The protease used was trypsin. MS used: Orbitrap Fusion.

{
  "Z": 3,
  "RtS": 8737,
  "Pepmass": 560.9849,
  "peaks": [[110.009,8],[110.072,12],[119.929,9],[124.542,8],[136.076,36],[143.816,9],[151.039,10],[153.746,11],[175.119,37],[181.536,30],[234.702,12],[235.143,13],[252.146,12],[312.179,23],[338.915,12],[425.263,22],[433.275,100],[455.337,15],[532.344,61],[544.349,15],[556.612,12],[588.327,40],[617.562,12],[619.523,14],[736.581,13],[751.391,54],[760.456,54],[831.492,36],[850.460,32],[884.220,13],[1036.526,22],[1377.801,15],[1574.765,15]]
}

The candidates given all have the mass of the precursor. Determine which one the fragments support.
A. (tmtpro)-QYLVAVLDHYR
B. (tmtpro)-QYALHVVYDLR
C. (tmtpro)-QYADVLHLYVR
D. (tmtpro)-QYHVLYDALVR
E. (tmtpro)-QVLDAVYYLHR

It is E, (tmtpro)-QVLDAVYYLHR.

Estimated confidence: 99%
Fragment matches: 110.072: imm(H); 136.076: imm(Y); 175.119: y1; 312.179: y2; 425.263: y3; 433.275: b1; 532.344: b2; 588.327: y4; 751.391: y5; 760.456: b4; 831.492: b5; 850.460: y6; 1036.526: y8